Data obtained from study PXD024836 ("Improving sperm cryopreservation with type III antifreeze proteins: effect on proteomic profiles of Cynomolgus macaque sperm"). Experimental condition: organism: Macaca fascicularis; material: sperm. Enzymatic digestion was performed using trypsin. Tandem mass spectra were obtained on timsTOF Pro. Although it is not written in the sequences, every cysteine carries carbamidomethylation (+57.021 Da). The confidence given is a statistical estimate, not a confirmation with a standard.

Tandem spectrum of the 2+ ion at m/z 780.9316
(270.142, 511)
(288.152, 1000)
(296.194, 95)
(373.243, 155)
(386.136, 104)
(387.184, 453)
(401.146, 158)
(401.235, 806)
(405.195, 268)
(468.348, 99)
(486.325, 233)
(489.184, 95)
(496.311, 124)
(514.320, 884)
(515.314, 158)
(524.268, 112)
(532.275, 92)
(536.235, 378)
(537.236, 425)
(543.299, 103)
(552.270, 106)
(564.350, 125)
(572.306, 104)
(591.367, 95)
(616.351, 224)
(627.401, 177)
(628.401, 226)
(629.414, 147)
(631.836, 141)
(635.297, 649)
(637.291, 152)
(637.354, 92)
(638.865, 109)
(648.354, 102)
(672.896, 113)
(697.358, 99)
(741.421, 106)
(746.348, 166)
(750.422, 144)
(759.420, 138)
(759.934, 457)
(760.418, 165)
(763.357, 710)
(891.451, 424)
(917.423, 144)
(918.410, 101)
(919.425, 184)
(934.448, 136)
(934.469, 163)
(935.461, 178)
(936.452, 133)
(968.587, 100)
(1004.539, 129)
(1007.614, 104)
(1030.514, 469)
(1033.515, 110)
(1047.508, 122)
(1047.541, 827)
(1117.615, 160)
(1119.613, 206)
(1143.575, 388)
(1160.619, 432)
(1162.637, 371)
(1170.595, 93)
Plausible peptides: {"SSLIILK(carb)QVMEEK": "90%"}
PTMs: carbamylation on K7; Molecular formula: C68H121N17O22S; Calculated mass: 1559.8593 Da; Error: -6.8 ppm; Share of listed intensity explained: 58%; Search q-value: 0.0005; Measured neutral mass: 1559.849 Da; Residues the ladder does not order: S1-L3, E11-K13
Ions assigned: {"y3 +EEK": 405.195, "y4 +M": 536.235, "y5 +V": 635.297, "y6 +Q": 763.357, "y7 +K(carb)": 934.469, "y8 +L": 1047.541, "y8++": 524.268, "y9 +I": 1160.619, "y10++ +I": 637.354, "b3 +SSL": 288.152, "b4 +I": 401.235, "b5 +I": 514.320, "b6 +L": 627.401, "y3-H2O": 387.184, "y7-NH3": 917.423, "y8-NH3": 1030.514, "y9-NH3": 1143.575, "y9-NH3++": 572.306, "b3-H2O": 270.142, "b5-H2O": 496.311, "b9-H2O": 1007.614, "a4": 373.243, "a5": 486.325}